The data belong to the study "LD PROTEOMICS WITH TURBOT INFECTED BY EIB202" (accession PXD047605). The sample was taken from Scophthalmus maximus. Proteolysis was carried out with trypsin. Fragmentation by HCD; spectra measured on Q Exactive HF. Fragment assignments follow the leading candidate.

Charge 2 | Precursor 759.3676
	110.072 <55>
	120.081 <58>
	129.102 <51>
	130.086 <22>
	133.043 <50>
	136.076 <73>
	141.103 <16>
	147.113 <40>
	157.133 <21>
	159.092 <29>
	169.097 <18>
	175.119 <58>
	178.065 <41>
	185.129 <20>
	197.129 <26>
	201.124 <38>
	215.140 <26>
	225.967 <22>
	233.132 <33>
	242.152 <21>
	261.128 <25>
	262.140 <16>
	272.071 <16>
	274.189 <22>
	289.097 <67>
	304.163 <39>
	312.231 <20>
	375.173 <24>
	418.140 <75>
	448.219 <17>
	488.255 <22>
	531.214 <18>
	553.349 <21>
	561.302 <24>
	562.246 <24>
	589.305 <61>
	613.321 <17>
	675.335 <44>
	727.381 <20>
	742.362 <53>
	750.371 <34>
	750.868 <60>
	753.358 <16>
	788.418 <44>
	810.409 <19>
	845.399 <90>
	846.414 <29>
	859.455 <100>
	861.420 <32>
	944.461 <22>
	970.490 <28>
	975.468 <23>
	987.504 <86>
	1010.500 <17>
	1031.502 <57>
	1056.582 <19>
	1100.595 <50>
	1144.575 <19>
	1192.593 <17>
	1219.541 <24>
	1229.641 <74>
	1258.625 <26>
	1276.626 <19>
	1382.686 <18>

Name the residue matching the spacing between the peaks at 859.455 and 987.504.
It works out to 128.049, which fits glutamine (Q) (residue mass 128.059).

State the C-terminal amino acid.
That is arginine (R).

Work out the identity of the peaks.
859.455 (y7), 987.504 (y8), 418.140 (b3), 1229.641 (y10), 289.097 (b2), 750.868 (prec-H2O++ M+1), 175.119 (y1), 1100.595 (y9), 133.043 (a1), 675.335 (y5), 788.418 (y6), 304.163 (y2), 750.371 (prec-H2O++), 970.490 (y8-NH3), 562.246 (y4), 272.071 (b2-NH3)

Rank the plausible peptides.
C(cam)QELQALLEEER
Confidence: 0.99
Not ruled out: none found

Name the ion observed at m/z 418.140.
m/z: 418.140 | Ion: b3 | Description: the first 3 residues (CQE), charge 1+

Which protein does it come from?
FHA domain-containing protein (slmapa, A0A8D2ZMX1), residues 521 to 532; the same sequence is also encoded elsewhere (other genes: 2).

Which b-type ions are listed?
b2 and b3.

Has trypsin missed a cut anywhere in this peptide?
Zero.